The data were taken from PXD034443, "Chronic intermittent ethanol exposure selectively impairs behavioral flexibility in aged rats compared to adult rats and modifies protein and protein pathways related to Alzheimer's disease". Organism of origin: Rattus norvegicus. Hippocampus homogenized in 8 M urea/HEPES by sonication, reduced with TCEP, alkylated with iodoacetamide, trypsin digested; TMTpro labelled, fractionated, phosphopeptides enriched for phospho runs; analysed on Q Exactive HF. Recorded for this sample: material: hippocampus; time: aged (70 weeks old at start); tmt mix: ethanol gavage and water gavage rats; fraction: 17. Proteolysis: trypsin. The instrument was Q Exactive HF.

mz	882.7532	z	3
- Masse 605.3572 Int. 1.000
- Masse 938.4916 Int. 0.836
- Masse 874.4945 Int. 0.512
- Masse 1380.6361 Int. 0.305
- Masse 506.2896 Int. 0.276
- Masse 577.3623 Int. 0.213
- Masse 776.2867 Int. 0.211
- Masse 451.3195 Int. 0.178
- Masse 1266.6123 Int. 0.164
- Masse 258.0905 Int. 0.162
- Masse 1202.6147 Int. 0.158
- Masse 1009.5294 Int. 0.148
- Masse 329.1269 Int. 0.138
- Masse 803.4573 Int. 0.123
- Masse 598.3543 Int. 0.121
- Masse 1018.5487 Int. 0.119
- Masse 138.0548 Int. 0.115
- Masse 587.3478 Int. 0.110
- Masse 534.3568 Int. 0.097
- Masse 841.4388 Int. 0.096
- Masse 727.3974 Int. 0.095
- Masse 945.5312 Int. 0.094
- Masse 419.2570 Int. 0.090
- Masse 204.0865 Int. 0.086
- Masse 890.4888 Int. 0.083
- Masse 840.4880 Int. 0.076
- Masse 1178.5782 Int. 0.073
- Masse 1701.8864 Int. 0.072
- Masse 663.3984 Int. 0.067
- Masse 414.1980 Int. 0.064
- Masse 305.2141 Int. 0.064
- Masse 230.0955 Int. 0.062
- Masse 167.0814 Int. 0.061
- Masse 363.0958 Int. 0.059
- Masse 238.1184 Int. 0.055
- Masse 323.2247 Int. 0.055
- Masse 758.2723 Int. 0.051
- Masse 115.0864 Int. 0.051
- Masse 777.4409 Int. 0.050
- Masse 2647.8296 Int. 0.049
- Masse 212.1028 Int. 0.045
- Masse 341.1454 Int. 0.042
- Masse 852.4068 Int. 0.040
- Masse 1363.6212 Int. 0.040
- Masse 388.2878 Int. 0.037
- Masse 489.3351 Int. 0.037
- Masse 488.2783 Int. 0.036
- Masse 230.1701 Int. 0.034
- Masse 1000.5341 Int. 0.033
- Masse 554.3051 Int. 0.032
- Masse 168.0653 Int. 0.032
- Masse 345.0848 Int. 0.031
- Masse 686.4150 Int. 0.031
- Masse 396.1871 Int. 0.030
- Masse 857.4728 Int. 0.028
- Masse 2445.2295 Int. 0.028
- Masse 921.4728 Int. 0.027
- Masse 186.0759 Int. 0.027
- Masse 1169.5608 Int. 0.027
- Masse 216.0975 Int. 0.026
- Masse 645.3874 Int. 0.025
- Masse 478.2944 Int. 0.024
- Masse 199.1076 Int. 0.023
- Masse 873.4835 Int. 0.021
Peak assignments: 199.11 internal PT, 212.10 internal PN, 216.10 internal SQ, 230.10 internal PC(cam)-CO, 258.09 internal PC(cam), 305.21 cleaved tag, 329.13 internal PC(cam)A, 341.15 internal PNE, 345.08 internal C(cam)SD-H2O, 363.10 internal C(cam)SD, 414.20 internal PTSQ, 419.26 b1, 451.32 y1, 478.29 a2, 488.28 b2-H2O, 506.29 b2, 534.36 y2-CH4SO, 577.36 a3, 587.35 b3-H2O, 598.35 y2, 605.36 b3, 663.40 y3-CH4SO, 727.40 y3, 777.44 y4-CH4SO, 803.46 b5, 841.44 y4, 874.49 y5-CH4SO, 890.49 b6, 921.47 y5-NH3, 938.49 y5, 945.53 y6-CH4SO, 1000.53 b7-H2O, 1009.53 y6, 1018.55 b7, 1169.56 y7, 1178.58 b8, 1202.61 y8-CH4SO, 1266.61 y8, 1363.62 b10-NH3, 1380.64 b10
What it could be:
1. (tmtpro)-NSVPTSQC(cam)SDPC(cam)APNEM(ox)K(tmtpro) (confidence 99%)
PTMs: a TMTpro tag on the N-terminus, carbamidomethylation on C8, carbamidomethylation on C12, oxidation on M17 and a TMTpro tag on K18
Chemical formula: C95[13C]14H178N26[15N]4O39S3
Precursor error: -0.1 ppm
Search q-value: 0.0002
Order not shown by the fragments: P4-T5, S9-D10